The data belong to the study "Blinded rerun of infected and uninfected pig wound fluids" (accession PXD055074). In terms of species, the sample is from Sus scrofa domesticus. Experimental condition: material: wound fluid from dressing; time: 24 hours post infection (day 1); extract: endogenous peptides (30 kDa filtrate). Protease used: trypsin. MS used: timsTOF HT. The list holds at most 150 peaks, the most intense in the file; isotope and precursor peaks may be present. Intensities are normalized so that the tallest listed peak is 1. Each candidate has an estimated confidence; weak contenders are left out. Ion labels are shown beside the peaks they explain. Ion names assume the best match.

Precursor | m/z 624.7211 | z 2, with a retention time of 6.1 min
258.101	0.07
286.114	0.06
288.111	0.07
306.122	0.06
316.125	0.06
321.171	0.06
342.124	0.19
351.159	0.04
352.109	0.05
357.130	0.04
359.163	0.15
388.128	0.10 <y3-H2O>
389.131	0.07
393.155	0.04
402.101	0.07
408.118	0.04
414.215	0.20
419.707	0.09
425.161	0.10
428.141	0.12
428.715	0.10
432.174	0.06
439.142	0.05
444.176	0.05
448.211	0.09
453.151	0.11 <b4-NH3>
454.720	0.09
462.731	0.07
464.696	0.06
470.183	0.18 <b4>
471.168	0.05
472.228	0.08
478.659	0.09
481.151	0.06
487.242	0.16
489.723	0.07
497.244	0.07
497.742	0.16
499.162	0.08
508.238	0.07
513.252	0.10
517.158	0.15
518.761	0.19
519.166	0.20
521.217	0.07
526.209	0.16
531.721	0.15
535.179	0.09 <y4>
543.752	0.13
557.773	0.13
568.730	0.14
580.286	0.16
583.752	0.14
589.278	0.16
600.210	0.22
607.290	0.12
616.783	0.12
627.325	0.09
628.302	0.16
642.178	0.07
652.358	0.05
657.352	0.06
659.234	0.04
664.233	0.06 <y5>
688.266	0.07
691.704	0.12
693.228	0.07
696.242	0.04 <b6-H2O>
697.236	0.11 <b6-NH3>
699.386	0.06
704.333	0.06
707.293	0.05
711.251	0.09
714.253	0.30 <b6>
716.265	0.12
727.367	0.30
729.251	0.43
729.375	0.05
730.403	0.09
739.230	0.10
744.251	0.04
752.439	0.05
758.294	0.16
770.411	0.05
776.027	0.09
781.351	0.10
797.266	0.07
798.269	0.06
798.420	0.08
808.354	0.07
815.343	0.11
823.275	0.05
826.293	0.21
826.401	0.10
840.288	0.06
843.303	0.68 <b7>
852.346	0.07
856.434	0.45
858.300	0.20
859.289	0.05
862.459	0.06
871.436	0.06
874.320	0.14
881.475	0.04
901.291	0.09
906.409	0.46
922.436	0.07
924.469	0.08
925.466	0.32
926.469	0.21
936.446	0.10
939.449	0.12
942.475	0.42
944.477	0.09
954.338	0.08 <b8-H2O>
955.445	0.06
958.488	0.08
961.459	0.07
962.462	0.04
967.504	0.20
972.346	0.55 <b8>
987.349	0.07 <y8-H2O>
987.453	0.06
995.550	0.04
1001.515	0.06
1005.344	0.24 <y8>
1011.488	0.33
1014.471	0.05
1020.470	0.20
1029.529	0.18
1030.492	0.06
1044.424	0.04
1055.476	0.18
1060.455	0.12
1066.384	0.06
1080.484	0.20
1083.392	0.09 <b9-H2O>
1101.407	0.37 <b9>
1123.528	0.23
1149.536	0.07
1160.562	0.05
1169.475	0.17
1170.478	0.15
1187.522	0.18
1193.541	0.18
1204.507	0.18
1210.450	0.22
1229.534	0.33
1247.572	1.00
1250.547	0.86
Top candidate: NEPEDEEEEE (confidence 0.98)
PTMs: none | Formula: C48H69N11O28 | Calculated mass: 1247.4314 Da | Error: -3.0 ppm | Explained intensity: 15% | Bonds covered: 7 of 9 | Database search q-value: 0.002 | Cleavage: one end was not made by the enzyme